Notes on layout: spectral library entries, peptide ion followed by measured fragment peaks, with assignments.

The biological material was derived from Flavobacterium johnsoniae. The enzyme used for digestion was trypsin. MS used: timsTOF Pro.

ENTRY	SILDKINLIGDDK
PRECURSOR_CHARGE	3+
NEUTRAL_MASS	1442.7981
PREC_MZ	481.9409
                  m/z    relative abundance            Annotation
              262.140                   175                    y2
              268.122                   115
              288.084                   134          internal GDD
              314.207                   148                    b3
              348.046                    85
              362.844                   173
              363.731                   140
              369.239                   114
              373.178                   188
              377.171                    91                    y3
              381.161                    86
              398.078                   130
              401.161                   114
              404.966                   184
              408.076                   129
              408.185                    85
              434.189                   355                    y4
              436.680                   212
              445.800                    84
              452.288                   177
              470.268                   331
              471.135                    88
              471.296                    45
              475.247                   262
              479.295                   113
              490.778                   155
              495.081                    84
              499.254                    97
              501.287                   105
              508.283                   348                  y9^2
              526.244                    46
              529.274                    63
              543.267                   138
              546.212                    42
              547.277                   623                    y5
              567.317                    79
              568.098                   116
              571.792                   140
              578.205                    40
              583.391                    98
              584.339                   170
              591.215                   155
              597.353                    88
              602.717                   112
              604.834                   153
              611.014                    46
              613.851                   186
              622.850                   498
              624.390                    41
              627.353                    49
              630.259                   223
              639.216                   112
              655.366                    80
              660.349                   371                    y6
              661.373                   166
              670.311                   105
              670.419                   279                    b6
              679.439                   183
              680.401                    23
              684.384                   109
              695.364                   101
              697.428                   132
              708.393                   242
              739.381                   148
              759.380                    83
              763.431                    84
              766.426                   141
              774.395                  1000                    y7
              776.405                    93
              785.436                   350
              786.377                    93
              791.376                   120
              793.485                    88
              810.502                    91
              819.316                   101
              867.919                    18
              869.450                    79
              872.170                    42
              874.238                    18
              887.486                   411                    y8
              926.246                    19
              941.051                    19
              943.478                   442
              982.549                    51
              987.982                    19
              992.531                   114
              997.641                    19
              999.562                   143
             1000.563                   340
             1001.486                    73
             1113.584                   220               y10-NH3
             1130.636                   751
             1155.906                    20
             1179.802                    21
             1243.689                   714                   y11
             1269.466                    21
             1346.702                    22
             1401.546                    22
             1437.580                    22
             1490.213                    23
Certainty: secure

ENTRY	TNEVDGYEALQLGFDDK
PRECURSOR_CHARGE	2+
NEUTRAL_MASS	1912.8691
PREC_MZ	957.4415
                  m/z    relative abundance            Annotation
              262.140                    25                    y2
              326.134                    28
              345.141                   143                    b3
              363.164                    11
              370.125                    15
              377.165                    31                    y3
              381.187                    16
              399.190                    48
              416.218                    14                    a4
              427.174                    12                b4-NH3
              437.150                    11
              444.210                   127                    b4
              460.163                    12
              515.191                    18
              524.231                    33                    y4
              538.094                    21
              541.228                    15                b5-H2O
              555.234                    10
              559.237                   114                    b5
              564.227                    13                y5-NH3
              581.254                   271                    y5
              583.260                    20
              598.246                    21                b6-H2O
              599.251                    49
              615.260                    13
              616.258                    48                    b6
              650.289                    12
              663.235                    22
              676.312                    20
              682.257                    18
              689.318                    11
              694.343                   171                    y6
              700.283                    11
              717.288                    12
              728.322                    12
              734.298                    22
              744.289                    33
              751.308                    32
              755.876                    13
              758.381                    12
              761.319                    22                b7-H2O
              763.297                    33
              777.328                    35
              779.317                    87                    b7
              781.374                    13
              784.278                    12
              792.274                    32
              805.385                    42                y7-NH3
              813.367                    11
              821.389                    10
              822.401                   161                    y7
              841.344                    12
              842.432                    15
              862.372                    11
              874.434                    13
              880.314                    27
              888.425                    16
              890.365                    67                b8-H2O
              895.902                    12
              908.444                    25
              909.378                    36
              910.005                    30
              933.985                    27
              935.493                   143                    y8
              962.401                    24
              964.413                    21
              979.392                   107                    b9
              981.825                    24
              991.455                    22
             1006.532                   125                    y9
             1074.471                    40               b10-H2O
             1092.480                    19                   b10
             1093.493                    22              b10 iso1
             1117.552                    13               y10-H2O
             1121.369                    11
             1135.568                   155                   y10
             1147.555                    10
             1153.474                    11
             1220.545                    31                   b11
             1222.560                    14
             1284.540                    12
             1288.766                    12
             1298.642                    16                   y11
             1308.740                    28
             1317.632                    12
             1334.638                    20
             1338.585                    28
             1355.644                    15                   y12
             1356.647                    17              y12 iso1
             1470.655                    84                   y13
             1472.685                    18
             1568.782                    35
             1569.750                    16                   y14
             1698.787                    28                   y15
             1877.896                    40
             1896.897                   130
             1899.871                    47
             1913.880                  1000             precursor
             1931.915                    60
Certainty: secure

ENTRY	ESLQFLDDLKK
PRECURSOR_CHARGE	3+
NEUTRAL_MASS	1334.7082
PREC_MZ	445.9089
                  m/z    relative abundance            Annotation
              199.066                    90
              206.138                    50
              225.159                    57
              231.066                   122
              243.188                    16
              252.169                    36
              257.190                    52
              258.123                    39
              275.207                    59                    y2
              298.147                    66
              299.384                    46
              306.112                   102
              312.154                   105                b3-H2O
              326.183                    35
              330.176                    28
              337.191                    47
              344.126                   151
              344.193                    42
              347.187                    85
              348.020                    39
              372.190                   125
              388.295                   195                    y3
              389.225                    39
              402.202                    57
              411.220                    54
              414.202                    46
              430.246                   127
              441.209                    45
              449.237                    53
              453.007                    24
              457.235                   147
              459.216                    50
              461.441                    82
              473.237                    34
              481.280                    36
              495.266                    61              y8-NH3^2
              503.323                   627                    y4
              513.286                    99
              515.224                    47
              515.354                    74
              536.321                    24
              551.416                    90
              554.373                    62
              569.292                    53
              585.294                    34
              588.250                    60
              599.813                    38
              601.264                    44
              601.336                    83
              602.241                   122
              602.320                    23
              603.257                   366
              604.323                    95
              616.128                    45
              618.347                  1000                    y5
              619.005                    16
              620.354                    56
              628.329                    36
              633.352                    43
              640.325                    44
              660.343                    89
              703.400                    37
              730.341                    57
              731.425                   719                    y6
              732.441                    97
              741.410                    62
              751.408                    38
              787.390                    39
              795.390                    54
              861.447                    37
              878.501                   469                    y7
              881.482                    44
              963.462                    85
              972.504                   114
              988.548                   494                y8-H2O
              989.523                   146                y8-NH3
              991.603                   114
             1085.584                   289
Certainty: secure